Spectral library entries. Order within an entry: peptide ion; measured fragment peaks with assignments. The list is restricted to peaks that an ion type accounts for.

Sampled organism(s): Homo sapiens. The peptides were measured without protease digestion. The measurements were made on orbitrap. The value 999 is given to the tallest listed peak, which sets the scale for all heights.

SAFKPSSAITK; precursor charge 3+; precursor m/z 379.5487
84.081, 162 = K-NH3 immonium
86.097, 174 = L/I immonium
120.081, 155 = F immonium
129.102, 920 = y1-H2O+
130.087, 39 = y1-NH3+
131.082, 596 = a2+
147.113, 68 = y1+
159.077, 161 = b2+
248.160, 87 = y2+
276.171, 131 = internal-FK
343.161, 87 = internal-PSSA
361.244, 50 = y3+
432.282, 27 = y4+
456.245, 83 = internal-PSSAI
519.315, 40 = y5+
557.295, 22 = internal-PSSAIT
606.346, 45 = y6+
685.390, 68 = y7-H2O+
703.399, 999 = y7+
831.495, 116 = y8+
1049.600, 34 = y10+
Probability: 99%

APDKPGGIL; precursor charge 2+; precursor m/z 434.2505
70.066, 222 = P immonium
84.082, 75 = K-NH3 immonium
86.097, 368 = L/I immonium
132.102, 255 = y1+
141.103, 123 = a2+
169.097, 55 = b2+
213.088, 33 = internal-PD
245.186, 23 = y2+
325.188, 68 = internal-PGGI
341.182, 52 = internal-PDK
456.282, 122 = y5+
552.279, 22 = internal-PDKPGG
584.378, 55 = y6+
623.317, 53 = b7+
699.406, 140 = y7+
708.404, 195 = a8+
736.399, 42 = b8+
796.460, 999 = y8+
Probability: 99%